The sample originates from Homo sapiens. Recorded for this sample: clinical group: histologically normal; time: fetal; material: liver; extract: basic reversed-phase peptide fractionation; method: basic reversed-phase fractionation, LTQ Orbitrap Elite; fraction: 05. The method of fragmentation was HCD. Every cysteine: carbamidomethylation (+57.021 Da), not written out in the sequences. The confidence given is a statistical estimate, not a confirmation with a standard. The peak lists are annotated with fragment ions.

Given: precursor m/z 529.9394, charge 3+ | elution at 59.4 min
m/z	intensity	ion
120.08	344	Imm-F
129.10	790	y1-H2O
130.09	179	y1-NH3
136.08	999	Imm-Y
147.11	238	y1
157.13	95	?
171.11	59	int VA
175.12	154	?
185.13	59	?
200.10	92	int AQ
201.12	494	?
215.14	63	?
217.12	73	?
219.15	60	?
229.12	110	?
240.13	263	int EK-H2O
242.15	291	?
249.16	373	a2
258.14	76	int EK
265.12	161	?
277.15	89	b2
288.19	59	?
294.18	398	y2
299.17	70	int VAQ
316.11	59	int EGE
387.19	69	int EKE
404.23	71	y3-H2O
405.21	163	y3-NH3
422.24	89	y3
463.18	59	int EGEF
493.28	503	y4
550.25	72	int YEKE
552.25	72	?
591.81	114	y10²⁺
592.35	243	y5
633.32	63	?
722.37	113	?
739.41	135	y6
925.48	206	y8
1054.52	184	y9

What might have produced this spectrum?
LYEKEGEFVAQFK, 99%